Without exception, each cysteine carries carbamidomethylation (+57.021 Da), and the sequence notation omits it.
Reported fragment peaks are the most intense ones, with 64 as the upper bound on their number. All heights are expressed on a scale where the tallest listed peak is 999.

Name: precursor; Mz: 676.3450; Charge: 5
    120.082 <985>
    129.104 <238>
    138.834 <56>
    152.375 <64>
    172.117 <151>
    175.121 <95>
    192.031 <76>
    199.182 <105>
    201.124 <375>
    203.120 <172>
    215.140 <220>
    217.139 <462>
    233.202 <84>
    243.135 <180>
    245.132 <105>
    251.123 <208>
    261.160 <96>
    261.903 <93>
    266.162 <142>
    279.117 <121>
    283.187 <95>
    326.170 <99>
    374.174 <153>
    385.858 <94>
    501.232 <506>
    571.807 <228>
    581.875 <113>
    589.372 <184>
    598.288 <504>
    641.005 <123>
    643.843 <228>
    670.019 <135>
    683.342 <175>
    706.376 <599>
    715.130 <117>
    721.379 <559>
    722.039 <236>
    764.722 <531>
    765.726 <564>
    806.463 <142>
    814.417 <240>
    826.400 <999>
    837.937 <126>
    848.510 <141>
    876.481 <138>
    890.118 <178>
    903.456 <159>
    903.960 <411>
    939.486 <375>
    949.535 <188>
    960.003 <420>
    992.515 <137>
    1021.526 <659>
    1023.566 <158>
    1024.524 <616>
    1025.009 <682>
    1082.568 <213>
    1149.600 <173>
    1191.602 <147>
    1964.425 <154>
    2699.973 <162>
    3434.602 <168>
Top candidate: KQDEPIDLFMIEIMEMKHKSETDTSLIR [99%]
Chemical formula: C146H241N37O48S3
Monoisotopic mass: 3376.6717 Da
Precursor error: +5.0 ppm
Matched intensity: 54%
Measured neutral mass: 3376.689 Da
Residues whose order the peaks leave open: K1-E4, I6-D7, M10-I11, E15-K17, H18-K19, S20-D23, T24-I27
Interpreted peaks: Imm-F at 120.082, y1 at 175.121, int(SL) at 201.124, int(IE-CO) at 215.140, int(MI-CO) at 217.139, int(IE) at 243.135, int(MI) at 245.132, b4++ at 251.123, int(LF) at 261.160, int(KH) at 266.162, int(FM) at 279.117, int(MIE) at 374.174, b4 at 501.232, y5 at 589.372, b5 at 598.288, y11++ at 643.843, y17+++ at 683.342, y19+++ at 764.722, b7 at 826.400, y14++ at 837.937, y15++ at 903.456, b8 at 939.486, y16++ at 960.003, y9 at 1021.526, y17++ at 1024.524

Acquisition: Organism: Homo sapiens. For digestion, trypsin was used. The experiment used HCD for fragmentation.